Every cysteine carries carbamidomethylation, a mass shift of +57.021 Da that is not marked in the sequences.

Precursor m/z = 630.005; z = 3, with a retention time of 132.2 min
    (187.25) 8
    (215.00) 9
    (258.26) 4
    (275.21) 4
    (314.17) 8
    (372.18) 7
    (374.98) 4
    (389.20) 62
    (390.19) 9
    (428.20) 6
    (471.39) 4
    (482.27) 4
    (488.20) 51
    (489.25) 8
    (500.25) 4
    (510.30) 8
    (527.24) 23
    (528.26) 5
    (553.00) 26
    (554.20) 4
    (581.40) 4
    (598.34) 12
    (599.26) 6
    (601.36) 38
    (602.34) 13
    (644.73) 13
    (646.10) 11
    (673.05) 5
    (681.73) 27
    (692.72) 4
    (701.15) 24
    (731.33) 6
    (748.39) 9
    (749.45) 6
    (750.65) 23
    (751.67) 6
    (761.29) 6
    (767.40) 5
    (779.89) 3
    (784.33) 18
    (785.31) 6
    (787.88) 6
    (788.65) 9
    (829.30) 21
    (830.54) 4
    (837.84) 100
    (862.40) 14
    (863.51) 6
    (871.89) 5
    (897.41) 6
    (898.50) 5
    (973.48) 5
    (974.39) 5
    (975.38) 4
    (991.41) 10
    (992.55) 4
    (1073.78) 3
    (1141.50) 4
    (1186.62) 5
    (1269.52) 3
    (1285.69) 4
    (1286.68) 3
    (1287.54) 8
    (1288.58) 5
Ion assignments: b2 215.00, y2 275.21, b3 314.17, y3-NH3 372.18, y3 389.20, y3+i 390.19, b4 428.20, y4 488.20, y4+i 489.25, b5 527.24, b5+i 528.26, y9²⁺ 553.00, b6 598.34, b6+i 599.26, y5 601.36, y5+i 602.34, b11²⁺ 644.73, y10²⁺ 646.10, y11²⁺ 681.73, b12²⁺ 701.15, y6 748.39, b13²⁺ 750.65, b7-NH3 767.40, b7 784.33, b7+i 785.31, y13²⁺ 787.88, y14²⁺ 837.84, y7 862.40, y7+i 863.51, b8 897.41, y8-H2O 973.48, y8 991.41, y8+i 992.55, b11-H2O 1269.52, b11 1287.54, b11+i 1288.58
Matches:
1. DVVNVAWLENFLVNQK | firm, 99%
Chemical formula: C87H134N22O25; Bond coverage: 13 of 15; Source protein: Elongation factor 3 (tef3, O94489); Species: Schizosaccharomyces pombe; Neutral mass: 1886.993 Da

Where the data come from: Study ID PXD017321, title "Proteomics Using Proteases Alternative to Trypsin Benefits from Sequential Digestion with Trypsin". The sample analysed here came from Schizosaccharomyces pombe OY26. Sample details: strain: oy26; material: whole cell lysate; extract: in-gel digest with AspN. Protein cleavage by Asp-N. Recorded with CID fragmentation (instrument: LTQ Orbitrap Elite). Fragment tolerance: 0.5 m/z.